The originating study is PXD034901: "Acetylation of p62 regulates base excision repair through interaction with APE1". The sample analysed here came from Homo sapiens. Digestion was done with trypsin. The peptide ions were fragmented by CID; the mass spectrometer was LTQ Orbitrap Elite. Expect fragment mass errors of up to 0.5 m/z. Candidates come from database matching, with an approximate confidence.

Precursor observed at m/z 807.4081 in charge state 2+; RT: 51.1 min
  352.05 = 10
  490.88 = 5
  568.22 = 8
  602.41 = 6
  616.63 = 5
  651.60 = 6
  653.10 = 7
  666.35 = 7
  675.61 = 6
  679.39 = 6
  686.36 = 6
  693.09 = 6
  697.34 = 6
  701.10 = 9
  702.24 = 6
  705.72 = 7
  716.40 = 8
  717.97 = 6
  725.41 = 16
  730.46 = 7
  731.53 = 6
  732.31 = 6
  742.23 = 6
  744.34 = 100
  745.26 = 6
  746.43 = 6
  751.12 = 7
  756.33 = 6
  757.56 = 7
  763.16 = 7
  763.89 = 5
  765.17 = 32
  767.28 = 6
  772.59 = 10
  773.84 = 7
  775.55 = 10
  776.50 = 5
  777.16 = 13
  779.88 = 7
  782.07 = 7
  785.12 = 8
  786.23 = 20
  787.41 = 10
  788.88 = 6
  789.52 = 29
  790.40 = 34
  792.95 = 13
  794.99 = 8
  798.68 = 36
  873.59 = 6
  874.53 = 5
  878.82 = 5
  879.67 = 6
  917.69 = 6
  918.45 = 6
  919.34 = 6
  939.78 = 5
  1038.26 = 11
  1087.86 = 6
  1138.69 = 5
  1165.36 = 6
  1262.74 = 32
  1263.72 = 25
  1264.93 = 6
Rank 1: (fo)-HWPTFISDIVGASR (very low)
Peak labels: 352.05 (b(2)) | 602.41 (y(6)) | 679.39 (b(5)-18) | 697.34 (b(5)) | 798.68 (precursor-18^2+) | 1262.74 (y(12)) | 1263.72 (y(12) iso1)